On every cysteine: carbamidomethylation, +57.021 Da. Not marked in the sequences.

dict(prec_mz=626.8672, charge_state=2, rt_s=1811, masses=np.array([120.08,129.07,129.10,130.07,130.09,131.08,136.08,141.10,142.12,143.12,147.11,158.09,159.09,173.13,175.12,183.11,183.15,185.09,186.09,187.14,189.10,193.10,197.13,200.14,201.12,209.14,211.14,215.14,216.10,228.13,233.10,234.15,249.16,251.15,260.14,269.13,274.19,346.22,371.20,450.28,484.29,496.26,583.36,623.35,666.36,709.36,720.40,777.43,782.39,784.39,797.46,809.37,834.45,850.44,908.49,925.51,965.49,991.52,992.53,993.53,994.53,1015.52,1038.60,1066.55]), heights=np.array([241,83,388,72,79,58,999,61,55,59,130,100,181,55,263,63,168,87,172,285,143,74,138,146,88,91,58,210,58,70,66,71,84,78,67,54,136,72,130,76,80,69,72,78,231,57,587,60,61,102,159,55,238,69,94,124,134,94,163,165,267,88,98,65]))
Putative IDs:
- ITLQDVVLHSK [0.99]
Chemical formula: C56H97N15O17
Protein: IQ motif containing GTPase activating protein 2 (IQGAP2, A0A8V0Y7K9)
Residues the ladder does not order: I1-T2, D5-V6
Peaks accounted for: 129.10 = y1-H2O | 130.09 = y1-NH3 | 147.11 = y1 | 187.14 = a2 | 197.13 = b2-H2O | 215.14 = b2 | 234.15 = y2 | 371.20 = y3 | 484.29 = y4 | 583.36 = y5 | 797.46 = y7 | 908.49 = y8-NH3 | 925.51 = y8 | 1038.60 = y9
Probably co-isolated: GAGTMNPSTFLR [z=2] - 129.07 = b2 | 175.12 = y1 | 186.09 = b3 | 720.40 = y6 | 834.45 = y7 | 965.49 = y8 | 1066.55 = y9

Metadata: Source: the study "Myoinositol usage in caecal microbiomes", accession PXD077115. Source organism: Gallus gallus. Sample details: material: enrichment culture cell pellet from caecal digesta; treatment: 13C-labelled myo-inositol, 1 mM; dose: 1 mM; time: 8 hour incubation; medium: anaerobic minimal medium, 39 °C. Digested with trypsin. MS2 spectra: HCD, acquired on Q Exactive HF.